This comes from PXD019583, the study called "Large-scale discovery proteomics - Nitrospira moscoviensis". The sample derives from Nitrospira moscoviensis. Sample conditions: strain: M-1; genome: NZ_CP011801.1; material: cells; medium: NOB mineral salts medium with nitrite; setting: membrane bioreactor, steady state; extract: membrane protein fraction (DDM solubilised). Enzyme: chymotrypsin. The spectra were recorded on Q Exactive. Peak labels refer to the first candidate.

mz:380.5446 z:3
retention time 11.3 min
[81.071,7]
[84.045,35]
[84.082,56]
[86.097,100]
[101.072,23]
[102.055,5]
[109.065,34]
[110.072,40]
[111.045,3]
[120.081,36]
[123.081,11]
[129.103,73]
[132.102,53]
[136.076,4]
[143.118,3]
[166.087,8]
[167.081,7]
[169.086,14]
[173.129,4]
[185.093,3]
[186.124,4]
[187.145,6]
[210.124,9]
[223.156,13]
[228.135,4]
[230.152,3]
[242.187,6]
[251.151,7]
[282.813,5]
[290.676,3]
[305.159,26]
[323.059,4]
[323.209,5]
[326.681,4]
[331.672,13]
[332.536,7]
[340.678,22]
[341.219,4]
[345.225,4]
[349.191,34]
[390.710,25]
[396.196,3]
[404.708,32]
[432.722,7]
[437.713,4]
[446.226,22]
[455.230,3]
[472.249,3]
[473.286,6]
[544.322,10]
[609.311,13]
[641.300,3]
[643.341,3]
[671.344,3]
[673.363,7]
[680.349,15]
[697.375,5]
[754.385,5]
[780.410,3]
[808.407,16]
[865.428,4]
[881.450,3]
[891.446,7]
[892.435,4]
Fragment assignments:
mz,ion
132.102,y1
251.151,b2
609.311,b5
305.159,b5^2+
680.349,b6
340.678,b6^2+
808.407,b7
404.708,b7^2+
455.230,b8^2+
331.672,b6-H2O^2+
396.196,b7-NH3^2+
891.446,b8-H2O
892.435,b8-NH3
446.226,b8-H2O^2+
223.156,a2
780.410,a7
472.249,internal IRSD
84.045,Q-NH3 immonium
86.097,L/I immonium
101.072,Q immonium
110.072,H immonium
Peptide: HIRSDAQTVL
How sure: 0.99
Runners-up: none found
Mods: none
Molecular formula: C48H82N16O16
Calculated monoisotopic mass: 1138.6095 Da
Error: +2.2 ppm
Matched intensity: 50%
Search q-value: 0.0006
Species: Nitrospira moscoviensis
Precursor neutral mass: 1138.612 Da
Order not shown by the fragments: H1-I2, R3-D5